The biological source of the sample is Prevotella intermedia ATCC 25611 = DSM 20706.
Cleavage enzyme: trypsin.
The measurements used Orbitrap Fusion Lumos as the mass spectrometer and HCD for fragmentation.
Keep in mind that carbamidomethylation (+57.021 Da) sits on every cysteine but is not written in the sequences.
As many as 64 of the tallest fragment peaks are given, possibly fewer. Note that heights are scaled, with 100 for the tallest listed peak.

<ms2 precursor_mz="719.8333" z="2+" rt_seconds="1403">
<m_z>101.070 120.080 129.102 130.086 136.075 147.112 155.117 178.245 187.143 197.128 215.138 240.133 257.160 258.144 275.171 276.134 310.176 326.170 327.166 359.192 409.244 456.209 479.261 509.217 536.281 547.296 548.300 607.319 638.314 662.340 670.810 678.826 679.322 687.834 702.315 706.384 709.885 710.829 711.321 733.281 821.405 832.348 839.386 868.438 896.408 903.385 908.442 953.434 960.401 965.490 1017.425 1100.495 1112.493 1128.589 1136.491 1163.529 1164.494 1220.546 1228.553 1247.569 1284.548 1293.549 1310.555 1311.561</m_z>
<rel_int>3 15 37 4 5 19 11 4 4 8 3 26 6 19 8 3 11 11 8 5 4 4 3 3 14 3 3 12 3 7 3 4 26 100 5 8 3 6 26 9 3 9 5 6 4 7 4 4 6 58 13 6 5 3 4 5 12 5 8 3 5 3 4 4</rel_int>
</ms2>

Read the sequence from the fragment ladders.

The precursor ion at m/z 719.8333 carries charge 2+, so its neutral mass is 1437.652 Da.

The y series is read from the C-terminus and starts from water plus a proton (19.018):
y1 147.112: +128.094 = K
y2 275.171: +128.059 = Q
y4 479.261: +204.090 = a gap that may be F + G (this step gives no order)
y5 536.281: +57.020 = G
y6 607.319: +71.038 = A
y7 706.384: +99.065 = V
y8 821.405: +115.021 = D
y9 908.442: +87.037 = S
y11 1112.493: +204.051 = a gap that may be G + M(+15.99) (this step gives no order)
y13 1284.548: +172.055 = a gap that may be D + G (this step gives no order)
Intact peptide (MH+) less the final y ion: 154.11 = K with the terminal +26.02

In the b series, reading runs from the N-terminus and begins at a proton (1.007):
b1 155.117: +154.110 = K with the terminal +26.02
b3 327.166: +172.049 = a gap that may be D + G (this step gives no order)
b 733.281: +406.115 = a gap (residues unknown)
b 832.348: +99.067 = V
b 903.385: +71.037 = A
b 960.401: +57.016 = G
b 1017.425: +57.024 = G
b 1164.494: +147.069 = F
The last b ion falls 256.15 short of MH+ minus water, which corresponds to a gap that may be K + Q (this step gives no order)

Reading, N- to C-terminus: [Delta:H(2)C(2)]-K<172.049><204.051>SDVAGGFQK (unresolved stretches are given as masses).

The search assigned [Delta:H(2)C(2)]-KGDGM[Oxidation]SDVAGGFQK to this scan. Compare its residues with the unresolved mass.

GD accounts for the 172.049 gap (calc. 172.048).
GM[Oxidation] accounts for the 204.051 gap (calc. 204.057).
Its calculated mass is 1437.656 Da, and the precursor gives 1437.652.

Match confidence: probable
Explained peaks: 147.112 (y1); 275.171 (y2); 479.261 (y4); 536.281 (y5); 607.319 (y6); 706.384 (y7); 821.405 (y8); 908.442 (y9); 1112.493 (y11); 1284.548 (y13); 155.117 (b1); 327.166 (b3); 733.281 (b7); 832.348 (b8); 903.385 (b9); 960.401 (b10); 1017.425 (b11); 509.217 (b11++); 1164.494 (b12); 129.102 (y1-H2O); 130.086 (y1-NH3); 257.160 (y2-H2O); 258.144 (y2-NH3); 1163.529 (y12-CH4SO); 1220.546 (y13-CH4SO); 839.386 (b9-CH4SO); 896.408 (b10-CH4SO); 953.434 (b11-CH4SO); 1100.495 (b12-CH4SO); 1228.553 (b13-CH4SO); 687.834 (precursor-CH4SO++); 710.829 (precursor-H2O++); 711.321 (precursor-NH3++); 101.070 (immonium Q); 120.080 (immonium F)